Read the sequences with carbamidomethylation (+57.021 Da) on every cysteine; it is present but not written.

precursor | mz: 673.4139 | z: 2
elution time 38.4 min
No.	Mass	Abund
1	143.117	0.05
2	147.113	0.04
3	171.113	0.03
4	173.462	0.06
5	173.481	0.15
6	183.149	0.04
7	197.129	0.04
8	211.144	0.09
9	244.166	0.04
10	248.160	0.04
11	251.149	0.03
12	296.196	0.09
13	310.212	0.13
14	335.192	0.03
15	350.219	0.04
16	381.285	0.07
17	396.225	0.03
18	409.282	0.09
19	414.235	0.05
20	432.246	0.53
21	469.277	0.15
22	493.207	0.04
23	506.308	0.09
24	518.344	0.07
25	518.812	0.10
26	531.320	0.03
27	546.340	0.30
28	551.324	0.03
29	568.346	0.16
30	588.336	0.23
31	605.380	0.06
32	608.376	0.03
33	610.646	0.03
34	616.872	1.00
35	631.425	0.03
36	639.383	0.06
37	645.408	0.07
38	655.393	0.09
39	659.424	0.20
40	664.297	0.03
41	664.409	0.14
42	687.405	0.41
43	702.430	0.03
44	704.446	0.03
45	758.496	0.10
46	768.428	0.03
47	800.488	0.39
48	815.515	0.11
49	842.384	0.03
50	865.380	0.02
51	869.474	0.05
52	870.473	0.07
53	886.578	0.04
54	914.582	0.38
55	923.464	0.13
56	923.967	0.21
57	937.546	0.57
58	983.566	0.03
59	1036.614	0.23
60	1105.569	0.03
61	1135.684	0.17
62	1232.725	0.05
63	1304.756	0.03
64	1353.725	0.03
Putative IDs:
#1 IPVVHIVGVPSTK 0.99
Modifications: none; Calculated mass: 1344.8129 Da
Labelled peaks: y12 2+ = 616.872, y9 = 937.546, y4 = 432.246, y7 = 687.405, y8 = 800.488, b9 = 914.582, b5 = 546.340, y6 = 588.336, y10 = 1036.614, b6 = 659.424, y11 = 1135.684, y11 2+ = 568.346, y9 2+ = 469.277, precursor-H2O 2+ = 664.409, b3 = 310.212, b8 = 815.515, b7 = 758.496, y10 2+ = 518.812, internal PVV = 296.196, b4 = 409.282, b2 = 211.144, internal PVVHIV = 645.408, a5 = 518.344, a4 = 381.285, y4-H2O = 414.235, y12 = 1232.725, a2 = 183.149, y2 = 248.160, y1 = 147.113, internal PV = 197.129, internal VHI = 350.219, a6 = 631.425, internal HI = 251.149, y5 = 531.320, y3 = 335.192

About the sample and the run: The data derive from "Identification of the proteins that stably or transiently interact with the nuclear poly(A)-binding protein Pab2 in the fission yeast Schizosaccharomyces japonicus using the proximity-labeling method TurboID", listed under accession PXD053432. Organism: Schizosaccharomyces japonicus. Sample details: material: vegetative cells; genotype: parental strain (untagged); treatment: no bait (parental control); extract: streptavidin enrichment of biotinylated proteins. The digesting enzyme was trypsin. Acquisition details: instrument Orbitrap Fusion, fragmentation HCD.